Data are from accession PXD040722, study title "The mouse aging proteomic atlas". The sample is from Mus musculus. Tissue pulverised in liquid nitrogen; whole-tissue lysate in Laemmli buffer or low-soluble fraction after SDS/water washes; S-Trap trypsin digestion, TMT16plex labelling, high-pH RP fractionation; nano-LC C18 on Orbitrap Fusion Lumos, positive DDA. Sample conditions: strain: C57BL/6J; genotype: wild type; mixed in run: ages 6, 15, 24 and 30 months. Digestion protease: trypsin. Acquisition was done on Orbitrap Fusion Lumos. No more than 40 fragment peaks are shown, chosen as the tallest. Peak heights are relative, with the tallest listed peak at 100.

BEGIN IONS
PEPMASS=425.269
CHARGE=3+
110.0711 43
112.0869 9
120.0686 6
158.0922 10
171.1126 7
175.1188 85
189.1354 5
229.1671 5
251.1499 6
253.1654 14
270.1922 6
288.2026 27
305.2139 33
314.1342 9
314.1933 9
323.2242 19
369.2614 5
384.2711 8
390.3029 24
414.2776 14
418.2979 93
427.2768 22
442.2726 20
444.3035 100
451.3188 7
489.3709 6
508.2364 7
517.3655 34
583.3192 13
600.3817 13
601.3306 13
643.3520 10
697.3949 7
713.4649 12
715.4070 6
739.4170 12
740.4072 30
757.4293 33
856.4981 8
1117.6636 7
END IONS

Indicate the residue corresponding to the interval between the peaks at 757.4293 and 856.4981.
Taking the difference yields 99.0688, in agreement with valine (V), residue mass 99.0684.

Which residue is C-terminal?
Arginine, symbol R.

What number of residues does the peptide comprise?
It contains 8 residues.

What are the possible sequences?
(tmtpro)-LVPTDLRR
Assignment confidence: probable, 95%

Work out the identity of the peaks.
175.12 (y(1)), 444.30 (y(3)), 757.43 (y(6)), 856.50 (y(7)), 418.30 (b(1)), 517.37 (b(2)), 158.09 (y(1)-NH3), 314.19 (y(2)-NH3), 427.28 (y(3)-NH3), 643.35 (y(5)-NH3), 739.42 (y(6)-H2O), 740.41 (y(6)-NH3), 390.30 (a(1)), 489.37 (a(2)), 270.19 (internal-LR), 314.13 (internal-PTD), 583.32 (internal-PTDLR), 112.09 (imm R-NH3), 305.21 (intact tag)

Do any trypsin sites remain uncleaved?
It contains 1, located after R7.

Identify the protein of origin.
Uridine diphosphate glucose pyrophosphatase NUDT14 (Nudt14, Q9D142), residues 131 to 138.

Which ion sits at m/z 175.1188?
Peak m/z 175.1188 -> y(1): the last residue (R), charge 1+.

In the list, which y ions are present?
y1, y3, y6 and y7.